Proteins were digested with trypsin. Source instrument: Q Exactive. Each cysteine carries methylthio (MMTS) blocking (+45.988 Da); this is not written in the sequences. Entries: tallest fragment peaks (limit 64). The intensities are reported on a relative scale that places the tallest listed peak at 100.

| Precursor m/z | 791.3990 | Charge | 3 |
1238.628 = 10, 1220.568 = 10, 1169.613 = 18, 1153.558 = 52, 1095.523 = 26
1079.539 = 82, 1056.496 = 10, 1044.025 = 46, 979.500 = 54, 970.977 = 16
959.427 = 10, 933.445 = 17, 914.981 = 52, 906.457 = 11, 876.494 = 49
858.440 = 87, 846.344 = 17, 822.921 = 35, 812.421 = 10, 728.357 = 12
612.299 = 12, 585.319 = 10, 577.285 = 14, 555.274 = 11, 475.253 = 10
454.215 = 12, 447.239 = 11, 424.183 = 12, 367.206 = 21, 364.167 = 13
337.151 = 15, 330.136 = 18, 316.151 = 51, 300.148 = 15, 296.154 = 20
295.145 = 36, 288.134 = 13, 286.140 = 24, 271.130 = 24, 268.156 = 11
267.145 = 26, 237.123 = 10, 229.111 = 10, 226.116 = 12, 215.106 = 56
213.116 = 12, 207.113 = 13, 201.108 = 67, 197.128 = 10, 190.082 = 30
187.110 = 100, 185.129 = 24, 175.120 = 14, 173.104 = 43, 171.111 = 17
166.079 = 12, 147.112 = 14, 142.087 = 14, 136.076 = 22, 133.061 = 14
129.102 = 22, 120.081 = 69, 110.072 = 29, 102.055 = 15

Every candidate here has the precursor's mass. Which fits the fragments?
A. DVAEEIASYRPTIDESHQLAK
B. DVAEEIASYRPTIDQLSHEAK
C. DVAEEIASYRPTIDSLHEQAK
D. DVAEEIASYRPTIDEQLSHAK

DVAEEIASYRPTIDSLHEQAK, listed as C. Matched b and y ions per candidate: 12 for A, 12 for B, 14 for C and 12 for D.

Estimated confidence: very high
Peak assignments: 147.112 y1; 475.253 y4; 612.299 y5; 812.421 y7; 1238.628 y11; 822.921 y14²⁺; 858.440 y15²⁺; 914.981 y16²⁺; 979.500 y17²⁺; 1044.025 y18²⁺; 1079.539 y19²⁺; 215.106 b2; 286.140 b3; 728.357 b7; 129.102 y1-H2O; 906.457 y16-NH3²⁺; 970.977 y17-NH3²⁺; 187.110 a2; 171.111 int VA; 185.129 int IA; 316.151 int IDS; 102.055 Imm-E; 110.072 Imm-H; 136.076 Imm-Y